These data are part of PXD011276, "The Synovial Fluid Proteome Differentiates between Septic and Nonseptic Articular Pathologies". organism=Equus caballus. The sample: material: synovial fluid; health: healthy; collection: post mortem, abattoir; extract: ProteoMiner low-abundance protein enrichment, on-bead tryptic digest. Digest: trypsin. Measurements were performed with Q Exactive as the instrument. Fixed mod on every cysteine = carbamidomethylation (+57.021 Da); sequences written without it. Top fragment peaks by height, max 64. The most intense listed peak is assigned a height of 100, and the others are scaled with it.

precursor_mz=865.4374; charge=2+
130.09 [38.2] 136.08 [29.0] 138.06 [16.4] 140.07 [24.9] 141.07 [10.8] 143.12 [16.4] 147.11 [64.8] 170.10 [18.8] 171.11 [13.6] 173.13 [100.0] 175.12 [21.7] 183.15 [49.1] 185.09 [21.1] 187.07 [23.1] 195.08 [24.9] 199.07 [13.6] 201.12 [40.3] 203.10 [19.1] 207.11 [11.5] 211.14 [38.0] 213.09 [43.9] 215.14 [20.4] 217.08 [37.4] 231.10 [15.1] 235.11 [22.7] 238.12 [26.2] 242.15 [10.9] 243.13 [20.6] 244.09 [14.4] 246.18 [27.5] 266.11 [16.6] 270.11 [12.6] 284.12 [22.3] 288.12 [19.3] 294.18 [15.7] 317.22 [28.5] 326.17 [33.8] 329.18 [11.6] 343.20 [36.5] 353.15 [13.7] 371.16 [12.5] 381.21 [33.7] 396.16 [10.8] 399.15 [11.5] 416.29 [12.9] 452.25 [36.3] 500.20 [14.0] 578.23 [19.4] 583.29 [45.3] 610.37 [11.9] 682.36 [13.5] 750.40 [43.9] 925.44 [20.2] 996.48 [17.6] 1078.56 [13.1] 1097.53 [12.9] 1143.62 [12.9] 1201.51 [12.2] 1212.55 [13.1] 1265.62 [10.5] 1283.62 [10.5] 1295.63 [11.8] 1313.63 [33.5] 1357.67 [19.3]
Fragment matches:
147.11 y1
246.18 y2
317.22 y3
416.29 y4
201.12 b2
329.18 b3
1201.51 b11
130.09 y1-NH3
173.13 a2
136.08 Y immonium
Best candidate: SLQPGSEYTVTLVAVK plus a calcium ion in place of two protons (+37.947 Da), site not determined
Estimated confidence: low, 40%
Other possibilities: none of these (low, 60%)
Observed mass: 1728.860 Da